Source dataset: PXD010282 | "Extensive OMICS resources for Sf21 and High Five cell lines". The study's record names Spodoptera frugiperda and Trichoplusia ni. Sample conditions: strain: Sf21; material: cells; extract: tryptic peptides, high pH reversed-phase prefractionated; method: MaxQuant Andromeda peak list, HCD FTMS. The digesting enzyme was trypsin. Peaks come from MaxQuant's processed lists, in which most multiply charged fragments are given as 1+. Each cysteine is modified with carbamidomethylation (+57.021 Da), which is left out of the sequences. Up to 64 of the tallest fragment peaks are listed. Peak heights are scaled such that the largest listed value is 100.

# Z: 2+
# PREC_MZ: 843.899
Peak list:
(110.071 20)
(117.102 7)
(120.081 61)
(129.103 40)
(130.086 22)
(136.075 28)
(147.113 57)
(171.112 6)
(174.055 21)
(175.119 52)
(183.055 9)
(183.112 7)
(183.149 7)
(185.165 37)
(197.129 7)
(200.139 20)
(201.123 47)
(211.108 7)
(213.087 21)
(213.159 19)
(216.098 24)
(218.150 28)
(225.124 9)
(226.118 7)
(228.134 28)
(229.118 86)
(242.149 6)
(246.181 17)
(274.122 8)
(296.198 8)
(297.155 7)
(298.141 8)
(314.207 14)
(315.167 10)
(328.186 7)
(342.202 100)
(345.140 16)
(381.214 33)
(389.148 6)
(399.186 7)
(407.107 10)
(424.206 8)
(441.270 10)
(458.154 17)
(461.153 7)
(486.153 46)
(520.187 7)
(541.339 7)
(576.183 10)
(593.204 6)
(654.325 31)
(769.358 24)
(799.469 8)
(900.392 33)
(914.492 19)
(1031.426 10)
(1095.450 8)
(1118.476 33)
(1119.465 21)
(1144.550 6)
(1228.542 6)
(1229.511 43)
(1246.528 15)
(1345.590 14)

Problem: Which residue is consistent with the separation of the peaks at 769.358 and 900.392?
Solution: The spacing of 131.034 matches methionine (M), whose residue mass is 131.040.

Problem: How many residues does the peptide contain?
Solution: It has 14 residues.

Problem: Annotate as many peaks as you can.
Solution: 129.103 y1-18, 130.086 y1-17, 136.075 Y immonium, 147.113 y1, 185.165 IV-28 internal, 200.139 y2-18, 201.123 a2, 211.108 b2-18, 213.159 IV internal, 216.098 QS internal, 218.150 y2, 228.134 VQ internal, 229.118 b2, 274.122 CL internal, 297.155 VQS-18 internal, 314.207 a3, 315.167 VQS internal, 328.186 DIV internal, 342.202 b3, 381.214 y3, 389.148 DCL internal, 407.107 MDC internal, 441.270 b4, 520.187 MDCL internal, 654.325 y5, 769.358 y6, 900.392 y7, 1031.426 y8, 1118.476 y9, 1229.511 y10-17, 1246.528 y10, 1345.590 y11

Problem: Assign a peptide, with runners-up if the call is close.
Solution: LDIVQSMMDCLYAK (99%)